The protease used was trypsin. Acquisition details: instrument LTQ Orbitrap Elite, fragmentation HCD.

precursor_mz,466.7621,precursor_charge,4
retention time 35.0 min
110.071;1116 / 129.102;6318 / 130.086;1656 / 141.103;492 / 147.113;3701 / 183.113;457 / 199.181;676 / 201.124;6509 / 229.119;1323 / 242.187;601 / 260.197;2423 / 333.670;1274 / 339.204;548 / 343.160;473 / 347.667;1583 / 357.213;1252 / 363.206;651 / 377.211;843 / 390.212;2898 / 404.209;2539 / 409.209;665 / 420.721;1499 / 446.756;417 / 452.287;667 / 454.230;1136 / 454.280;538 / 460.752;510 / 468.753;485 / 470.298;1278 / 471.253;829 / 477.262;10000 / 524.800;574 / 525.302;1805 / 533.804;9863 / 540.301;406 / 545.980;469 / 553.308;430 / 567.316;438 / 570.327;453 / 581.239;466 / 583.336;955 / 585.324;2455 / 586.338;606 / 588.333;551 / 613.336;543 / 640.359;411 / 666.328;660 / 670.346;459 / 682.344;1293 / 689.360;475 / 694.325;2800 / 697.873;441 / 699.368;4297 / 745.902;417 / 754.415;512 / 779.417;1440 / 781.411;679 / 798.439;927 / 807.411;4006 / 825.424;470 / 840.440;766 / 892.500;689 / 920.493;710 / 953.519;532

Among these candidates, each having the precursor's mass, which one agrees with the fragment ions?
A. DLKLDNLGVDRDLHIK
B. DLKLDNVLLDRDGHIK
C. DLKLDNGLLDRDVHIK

DLKLDNVLLDRDGHIK, candidate B.

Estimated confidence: 99%
Fragment assignments: y1 at 147.11; y2 at 260.20; y4 at 454.28; y6^2 at 363.21; y7 at 840.44; y7^2 at 420.72; y8 at 953.52; y8^2 at 477.26; y9^2 at 533.80; y10^2 at 583.34; y11^2 at 640.36; y12^2 at 697.87; y13^2 at 754.42; y14^3 at 545.98; b2 at 229.12; b3 at 357.21; b4 at 470.30; b5 at 585.32; b6 at 699.37; b7 at 798.44; y1-H2O at 129.10; y1-NH3 at 130.09; y2-H2O at 242.19; y8-NH3^2 at 468.75; y9-H2O^2 at 524.80; y12-NH3^2 at 689.36; y13-NH3^2 at 745.90; b3-H2O at 339.20; b4-H2O at 452.29; b5-H2O at 567.32; b6-NH3 at 682.34; b7-NH3 at 781.41; a2 at 201.12; int(LDN) at 343.16; int(KLDN) at 471.25; imm. H at 110.07